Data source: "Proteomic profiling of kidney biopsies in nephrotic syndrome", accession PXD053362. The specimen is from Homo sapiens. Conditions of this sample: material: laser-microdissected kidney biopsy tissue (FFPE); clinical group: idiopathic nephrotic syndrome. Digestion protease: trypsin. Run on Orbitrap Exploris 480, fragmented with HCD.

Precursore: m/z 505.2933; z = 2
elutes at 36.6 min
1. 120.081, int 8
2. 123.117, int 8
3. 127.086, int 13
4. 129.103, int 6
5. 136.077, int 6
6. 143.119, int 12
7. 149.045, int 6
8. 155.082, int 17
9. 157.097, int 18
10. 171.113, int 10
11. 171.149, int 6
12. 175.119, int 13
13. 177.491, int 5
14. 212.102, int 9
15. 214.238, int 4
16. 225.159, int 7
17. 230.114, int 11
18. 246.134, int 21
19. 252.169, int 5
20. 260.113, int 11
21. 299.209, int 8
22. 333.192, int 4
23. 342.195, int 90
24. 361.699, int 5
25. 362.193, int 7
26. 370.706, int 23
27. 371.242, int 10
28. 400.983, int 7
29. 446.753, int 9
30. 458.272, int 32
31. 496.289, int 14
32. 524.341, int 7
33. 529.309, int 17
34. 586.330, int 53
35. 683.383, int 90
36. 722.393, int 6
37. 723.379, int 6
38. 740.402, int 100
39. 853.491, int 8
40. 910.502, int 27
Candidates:
1) VGLGPGASPVR: almost certain
Modified residues: none | Elemental formula: C44H76N14O13 | Theoretical neutral mass: 1008.5716 Da | Bonds covered: 9 of 10 | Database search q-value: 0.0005 | From protein: Protein amnionless (AMN, Q9BXJ7) | Protein's organism: Homo sapiens | Neutral mass: 1008.572 Da
Marked peaks: int. GP-CO 127.086, a(2) 129.103, int. GL-CO 143.119, int. GP 155.082, b(2) 157.097, int. GL 171.113, y(1) 175.119, int. GPG 212.102, b(3)-H2O 252.169, y(7)-H2O^2 333.192, y(7)^2 342.195, y(8)-H2O^2 361.699, y(8)-NH3^2 362.193, y(8)^2 370.706, y(3) 371.242, y(10)-H2O^2 446.753, y(4) 458.272, parent-H2O^2 496.289, y(5) 529.309, y(6) 586.330, y(7) 683.383, y(8)-H2O 722.393, y(8)-NH3 723.379, y(8) 740.402, y(9) 853.491, y(10) 910.502